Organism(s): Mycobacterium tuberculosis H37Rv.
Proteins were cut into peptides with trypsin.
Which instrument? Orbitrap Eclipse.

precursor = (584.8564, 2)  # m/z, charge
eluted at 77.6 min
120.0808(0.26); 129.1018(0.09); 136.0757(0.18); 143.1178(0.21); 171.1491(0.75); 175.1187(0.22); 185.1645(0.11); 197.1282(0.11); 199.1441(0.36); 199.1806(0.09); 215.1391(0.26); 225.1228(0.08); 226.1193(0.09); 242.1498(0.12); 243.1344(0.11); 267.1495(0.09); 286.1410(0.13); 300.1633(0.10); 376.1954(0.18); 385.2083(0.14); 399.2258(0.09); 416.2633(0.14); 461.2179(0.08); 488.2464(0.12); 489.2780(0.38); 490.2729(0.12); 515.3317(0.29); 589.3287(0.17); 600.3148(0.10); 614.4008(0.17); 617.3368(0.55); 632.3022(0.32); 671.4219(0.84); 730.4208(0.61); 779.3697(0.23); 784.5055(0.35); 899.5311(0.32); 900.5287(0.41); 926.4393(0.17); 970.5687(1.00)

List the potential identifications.
VVADLGVVAVAR (prob. 0.99)

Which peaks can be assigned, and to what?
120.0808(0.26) unknown; 129.1018(0.09) unknown; 136.0757(0.18) unknown; 143.1178(0.21) unknown; 171.1491(0.75) a2; 175.1187(0.22) y1; 185.1645(0.11) unknown; 197.1282(0.11) unknown; 199.1441(0.36) b2; 199.1806(0.09) unknown; 215.1391(0.26) unknown; 225.1228(0.08) unknown; 226.1193(0.09) unknown; 242.1498(0.12) int(AVA); 243.1344(0.11) unknown; 267.1495(0.09) unknown; 286.1410(0.13) int(VAD); 300.1633(0.10) unknown; 376.1954(0.18) unknown; 385.2083(0.14) b4; 399.2258(0.09) int(VADL); 416.2633(0.14) y4; 461.2179(0.08) unknown; 488.2464(0.12) unknown; 489.2780(0.38) unknown; 490.2729(0.12) unknown; 515.3317(0.29) y5; 589.3287(0.17) unknown; 600.3148(0.10) unknown; 614.4008(0.17) y6; 617.3368(0.55) unknown; 632.3022(0.32) unknown; 671.4219(0.84) y7; 730.4208(0.61) unknown; 779.3697(0.23) unknown; 784.5055(0.35) y8; 899.5311(0.32) y9; 900.5287(0.41) unknown; 926.4393(0.17) unknown; 970.5687(1.00) y10
Apparently also in the isolation window: ELFFGSPESR, charge 2, m/z 584.79; its peaks: b2 243.1344, y4 488.2464, y6 632.3022, y7 779.3697, y8 926.4393